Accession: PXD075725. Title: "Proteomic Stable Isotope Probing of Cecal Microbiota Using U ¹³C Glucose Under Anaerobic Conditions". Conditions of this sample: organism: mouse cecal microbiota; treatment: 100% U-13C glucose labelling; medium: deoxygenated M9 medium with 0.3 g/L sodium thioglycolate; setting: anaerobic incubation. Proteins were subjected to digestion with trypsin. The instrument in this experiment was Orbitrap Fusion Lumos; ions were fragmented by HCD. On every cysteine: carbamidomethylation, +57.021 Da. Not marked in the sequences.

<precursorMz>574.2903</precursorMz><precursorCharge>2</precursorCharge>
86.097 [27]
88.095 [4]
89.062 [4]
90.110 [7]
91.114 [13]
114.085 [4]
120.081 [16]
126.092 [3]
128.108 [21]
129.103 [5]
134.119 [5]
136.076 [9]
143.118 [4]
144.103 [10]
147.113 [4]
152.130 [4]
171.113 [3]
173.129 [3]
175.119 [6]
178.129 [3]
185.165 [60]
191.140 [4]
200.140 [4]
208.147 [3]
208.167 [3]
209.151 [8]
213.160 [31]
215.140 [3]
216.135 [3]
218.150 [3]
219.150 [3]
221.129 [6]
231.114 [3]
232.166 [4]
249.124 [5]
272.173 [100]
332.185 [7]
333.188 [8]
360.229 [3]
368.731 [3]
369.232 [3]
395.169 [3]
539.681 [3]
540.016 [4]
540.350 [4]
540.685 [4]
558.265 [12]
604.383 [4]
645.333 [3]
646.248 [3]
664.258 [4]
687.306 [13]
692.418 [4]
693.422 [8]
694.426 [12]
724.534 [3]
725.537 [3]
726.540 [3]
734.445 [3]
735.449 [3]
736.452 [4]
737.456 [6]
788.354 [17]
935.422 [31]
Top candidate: IVFTEGNDPR (confidence 99%)
Modified residues: none
Elemental formula: C50H78N14O17
Monoisotopic mass: 1146.5669 Da
Error: -0.8 ppm
Backbone bonds with an ion: 6 of 9
Precursor neutral mass: 1146.566 Da
Labelled peaks: imm(L/I) at 86.097, imm(F) at 120.081, y1 at 175.119, a2 at 185.165, b2 at 213.160, int(FT-CO) at 221.129, int(FT-H2O) at 231.114, int(FT) at 249.124, y2 at 272.173, b3 at 360.229, y5 at 558.265, y6 at 687.306, y7 at 788.354, y8 at 935.422